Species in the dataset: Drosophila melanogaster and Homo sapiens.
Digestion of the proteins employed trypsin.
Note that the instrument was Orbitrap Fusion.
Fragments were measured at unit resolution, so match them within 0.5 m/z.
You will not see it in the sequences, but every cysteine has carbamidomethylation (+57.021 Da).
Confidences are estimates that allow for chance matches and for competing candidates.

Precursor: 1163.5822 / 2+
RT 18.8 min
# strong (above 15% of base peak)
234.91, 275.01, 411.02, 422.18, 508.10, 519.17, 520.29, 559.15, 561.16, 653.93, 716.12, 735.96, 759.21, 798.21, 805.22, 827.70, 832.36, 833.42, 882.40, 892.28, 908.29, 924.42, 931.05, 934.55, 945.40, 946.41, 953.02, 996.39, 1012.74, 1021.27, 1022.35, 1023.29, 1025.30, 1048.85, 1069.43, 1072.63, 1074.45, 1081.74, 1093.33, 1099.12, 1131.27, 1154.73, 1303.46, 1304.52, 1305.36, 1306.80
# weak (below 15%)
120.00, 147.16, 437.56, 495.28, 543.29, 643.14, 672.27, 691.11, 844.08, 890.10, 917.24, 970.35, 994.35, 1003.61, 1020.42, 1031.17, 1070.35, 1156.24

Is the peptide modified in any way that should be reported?
No, none.

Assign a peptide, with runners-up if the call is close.
YGVDLIHFTHANNTAIHSSTK
Confidence: very strong, 99%

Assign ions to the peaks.
ion	m/z
immonium F	120.00
y(1)	147.16
y(4)	422.18
a(5)	520.29
y(5)	559.15
y(6)	672.27
b(7)	798.21
y(15)^2	833.42
y(16)^2	890.10
b(8)	945.40
y(17)^2	946.41
y(10)	1072.63
p-H2O^2	1154.73

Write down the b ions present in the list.
b7 and b8.